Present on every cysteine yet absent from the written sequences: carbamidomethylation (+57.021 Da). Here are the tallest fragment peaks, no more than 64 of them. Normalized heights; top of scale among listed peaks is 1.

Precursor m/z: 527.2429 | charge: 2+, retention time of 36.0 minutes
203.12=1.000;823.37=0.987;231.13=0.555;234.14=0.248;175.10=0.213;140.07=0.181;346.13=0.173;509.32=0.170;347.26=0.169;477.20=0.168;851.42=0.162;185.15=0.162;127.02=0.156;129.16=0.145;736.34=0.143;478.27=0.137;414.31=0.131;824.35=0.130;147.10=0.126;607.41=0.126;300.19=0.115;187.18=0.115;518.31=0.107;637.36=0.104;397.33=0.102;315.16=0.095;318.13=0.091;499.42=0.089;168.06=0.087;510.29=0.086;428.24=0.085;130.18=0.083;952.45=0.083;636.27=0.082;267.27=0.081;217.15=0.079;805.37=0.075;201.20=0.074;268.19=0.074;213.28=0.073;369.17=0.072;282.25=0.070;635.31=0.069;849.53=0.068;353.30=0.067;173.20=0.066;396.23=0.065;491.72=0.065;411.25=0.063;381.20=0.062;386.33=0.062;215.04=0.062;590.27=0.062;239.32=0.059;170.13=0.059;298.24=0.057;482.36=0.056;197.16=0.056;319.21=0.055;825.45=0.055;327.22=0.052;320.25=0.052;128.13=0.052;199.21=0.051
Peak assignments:
| m/z | ion |
|---|---|
| 147.10 | y_1 |
| 234.14 | y_2 |
| 347.26 | y_3 |
| 478.27 | y_4 |
| 607.41 | y_5 |
| 736.34 | y_6 |
| 823.37 | y_7 |
| 952.45 | y_8 |
| 231.13 | b_2 |
| 318.13 | b_3 |
| 129.16 | y_1-H2O |
| 217.15 | y_2-NH3 |
| 590.27 | y_5-NH3 |
| 805.37 | y_7-H2O |
| 300.19 | b_3-H2O |
| 203.12 | a_2 |
| 518.31 | precursor-H2O^2 |
| 824.35 | y_7+i |
Assignment: TESEEMLSK
Posterior probability: 99%
Other candidates: none in contention
Calculated monoisotopic mass: 1052.4696 Da | Mass error: +1.6 ppm | Precursor neutral mass: 1052.471 Da | Order not shown by the fragments: none

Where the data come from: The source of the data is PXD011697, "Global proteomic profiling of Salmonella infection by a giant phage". Derived from Salmonella phage SPN3US. Experimental condition: material: cells; medium: M9CA medium with glucose. The peptides come from proteins digested with trypsin. What were the spectra measured on? Orbitrap Fusion Lumos. MS2 resolution: low (0.5 m/z tolerance).